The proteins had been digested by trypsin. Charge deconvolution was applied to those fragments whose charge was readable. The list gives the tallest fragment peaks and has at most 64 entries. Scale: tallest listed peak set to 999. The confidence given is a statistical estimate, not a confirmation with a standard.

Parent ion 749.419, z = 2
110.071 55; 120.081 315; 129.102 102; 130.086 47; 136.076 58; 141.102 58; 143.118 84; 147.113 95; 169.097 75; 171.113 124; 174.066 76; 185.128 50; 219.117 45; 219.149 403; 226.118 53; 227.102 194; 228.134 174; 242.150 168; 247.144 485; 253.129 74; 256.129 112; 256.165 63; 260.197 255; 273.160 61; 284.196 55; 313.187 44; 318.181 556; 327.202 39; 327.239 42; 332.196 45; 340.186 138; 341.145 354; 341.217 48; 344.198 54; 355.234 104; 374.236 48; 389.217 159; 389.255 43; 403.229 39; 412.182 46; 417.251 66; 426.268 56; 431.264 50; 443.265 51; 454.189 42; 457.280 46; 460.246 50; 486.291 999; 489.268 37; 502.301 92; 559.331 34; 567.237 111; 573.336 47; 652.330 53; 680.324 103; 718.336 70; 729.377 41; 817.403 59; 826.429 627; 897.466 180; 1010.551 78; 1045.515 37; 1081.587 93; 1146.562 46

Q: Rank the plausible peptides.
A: FVAVALAPGADPEIK
Match probability: 99%

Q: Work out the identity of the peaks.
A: 147.113 (y1), 260.197 (y2), 486.291 (y4), 729.377 (y7), 826.429 (y8), 897.466 (y9), 1010.551 (y10), 1081.587 (y11), 247.144 (b2), 318.181 (b3), 417.251 (b4), 129.102 (y1-H2O), 130.086 (y1-NH3), 219.149 (a2), 389.255 (a4), 141.102 (AP-CO internal), 143.118 (VA-CO internal), 169.097 (AP internal), 171.113 (VA internal), 185.128 (AL internal), 226.118 (APG internal), 227.102 (PE internal), 242.150 (AVA internal), 256.165 (ALA internal), 284.196 (VAL internal), 340.186 (PEI internal), 341.145 (PGAD internal), 341.217 (VAVA internal), 355.234 (AVAL internal), 567.237 (PGADPE internal), 120.081 (Imm-F)

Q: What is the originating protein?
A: Mannosyl-oligosaccharide alpha-1,2-mannosidase IA (O18498, Spodoptera frugiperda), residues 181 to 195; the same sequence is also encoded elsewhere (other genes: 2).